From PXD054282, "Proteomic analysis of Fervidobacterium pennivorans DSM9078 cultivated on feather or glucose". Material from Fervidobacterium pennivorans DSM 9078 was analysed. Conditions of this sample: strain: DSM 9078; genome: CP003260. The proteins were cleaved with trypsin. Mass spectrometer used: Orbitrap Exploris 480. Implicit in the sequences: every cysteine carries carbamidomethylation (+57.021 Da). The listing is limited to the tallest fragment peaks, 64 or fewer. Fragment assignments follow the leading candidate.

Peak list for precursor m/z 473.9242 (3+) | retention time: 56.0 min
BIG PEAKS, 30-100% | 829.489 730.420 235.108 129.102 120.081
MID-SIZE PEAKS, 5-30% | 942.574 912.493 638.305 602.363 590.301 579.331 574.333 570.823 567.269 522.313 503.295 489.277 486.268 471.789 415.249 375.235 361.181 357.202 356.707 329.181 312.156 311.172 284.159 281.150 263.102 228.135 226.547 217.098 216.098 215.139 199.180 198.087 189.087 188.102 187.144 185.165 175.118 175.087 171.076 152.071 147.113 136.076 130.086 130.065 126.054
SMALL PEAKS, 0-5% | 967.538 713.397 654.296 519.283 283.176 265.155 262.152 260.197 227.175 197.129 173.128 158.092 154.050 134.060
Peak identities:
  175.118 y1+
  361.181 y3+
  489.277 y4+
  602.363 y5+
  730.420 y6+
  829.489 y7+
  415.249 y7++
  942.574 y8+
  471.789 y8++
  522.313 y9++
  579.331 y10++
  263.102 b2+
  158.092 y1-NH3+
  713.397 y6-NH3+
  356.707 y6-H2O++
  357.202 y6-NH3++
  570.823 y10-NH3++
  235.108 a2+
  187.144 int. TL-CO
  188.102 int. NT-CO
  197.129 int. TL-H2O
  198.087 int. NT-H2O
  215.139 int. TL
  216.098 int. NT
  228.135 int. VQ
  311.172 int. NTL-H2O
  329.181 int. NTL
  120.081 imm(F)
Peptide call: DFNTLVQIKGER [very high]
Formula: C62H102N18O20; Calculated mass: 1418.7518 Da; Share of listed intensity explained: 58%; Cleavages seen: 9 of 11; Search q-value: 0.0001; Protein's organism: Fervidobacterium pennivorans; Observed mass: 1418.751 Da